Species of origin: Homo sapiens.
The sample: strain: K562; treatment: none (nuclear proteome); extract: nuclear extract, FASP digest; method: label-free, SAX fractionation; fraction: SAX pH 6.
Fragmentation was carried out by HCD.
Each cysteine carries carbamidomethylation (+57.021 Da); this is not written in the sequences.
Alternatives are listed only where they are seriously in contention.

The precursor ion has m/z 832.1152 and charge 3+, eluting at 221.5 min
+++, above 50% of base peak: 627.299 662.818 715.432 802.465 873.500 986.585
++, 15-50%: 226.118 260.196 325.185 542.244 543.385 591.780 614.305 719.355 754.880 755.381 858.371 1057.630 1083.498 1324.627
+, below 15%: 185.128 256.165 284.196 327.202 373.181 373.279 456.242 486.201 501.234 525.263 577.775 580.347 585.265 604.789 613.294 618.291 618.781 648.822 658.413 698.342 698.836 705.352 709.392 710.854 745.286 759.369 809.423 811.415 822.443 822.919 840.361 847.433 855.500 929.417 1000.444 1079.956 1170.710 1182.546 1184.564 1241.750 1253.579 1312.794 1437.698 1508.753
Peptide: ESRPDCLPQVAALAIASGN(deam)GLLLK (firm)
Theoretical neutral mass: 2493.3261 Da; Error: -0.9 ppm; Protein match: Delta-1-pyrroline-5-carboxylate synthase (ALDH18A1, P54886); Species: Homo sapiens; Observed mass: 2493.324 Da
What each peak is:
- AL internal, 185.128
- PQ internal, 226.118
- AAL internal, 256.165
- y2, 260.196
- GLL internal, 284.196
- PQV internal, 325.185
- AALA internal, 327.202
- b3, 373.181
- y3, 373.279
- PDCL internal, 486.201
- b9^2+, 542.244
- y5, 543.385
- PQVAAL internal, 580.347
- b5, 585.265
- b10^2+, 591.780
- b11-H2O^2+, 618.291
- b11-NH3^2+, 618.781
- b11^2+, 627.299
- y6, 658.413
- b12^2+, 662.818
- b13-NH3^2+, 710.854
- y7, 715.432
- b13^2+, 719.355
- b6, 745.286
- b14^2+, 754.880
- b14^2+ isotope, 755.381
- y8, 802.465
- b15^2+, 811.415
- b7-H2O, 840.361
- y9-H2O, 855.500
- b7, 858.371
- y9, 873.500
- y10, 986.585
- y11, 1057.630
- b9, 1083.498
- y12, 1170.710
- b10, 1182.546
- y13, 1241.750
- b11, 1253.579
- y14, 1312.794
- b12, 1324.627
- b13, 1437.698
- b14, 1508.753